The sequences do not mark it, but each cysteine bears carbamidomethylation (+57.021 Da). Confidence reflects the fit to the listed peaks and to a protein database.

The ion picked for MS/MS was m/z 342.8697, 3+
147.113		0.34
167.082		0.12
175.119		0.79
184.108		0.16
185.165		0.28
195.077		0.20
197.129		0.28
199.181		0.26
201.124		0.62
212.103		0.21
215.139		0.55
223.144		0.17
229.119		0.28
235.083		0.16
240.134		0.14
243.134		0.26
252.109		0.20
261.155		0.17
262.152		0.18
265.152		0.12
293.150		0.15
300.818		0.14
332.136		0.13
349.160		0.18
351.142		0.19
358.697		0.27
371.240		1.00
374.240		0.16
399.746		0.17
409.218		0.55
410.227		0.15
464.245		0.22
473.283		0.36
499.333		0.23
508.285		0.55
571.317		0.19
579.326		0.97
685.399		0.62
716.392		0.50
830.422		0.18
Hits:
#1 VELGEKPVR (0.99)
Modified residues: none | Formula: C45H79N13O14 | Calculated monoisotopic mass: 1025.5869 Da | Intensity explained: 30% | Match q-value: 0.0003 | From protein: Extended synaptotagmin-1 (Esyt1, Q9Z1X1) | Organism: Rattus norvegicus | Order not shown by the fragments: V1-E2, G4-E5, P7-V8
Matched peaks: y1 (175.119); a2 (201.124); b2 (229.119); y3 (371.240); y7++ (399.746); y4 (499.333); y6 (685.399)

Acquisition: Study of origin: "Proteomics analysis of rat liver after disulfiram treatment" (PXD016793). The origin of the sample is Rattus norvegicus. The sample: strain: Sprague-Dawley; material: liver; treatment: none (standard diet alone); dose: 0 mg/kg body weight; medium: standard diet; time: 12 weeks. Cleaved with trypsin. Instrument: Q Exactive, HCD.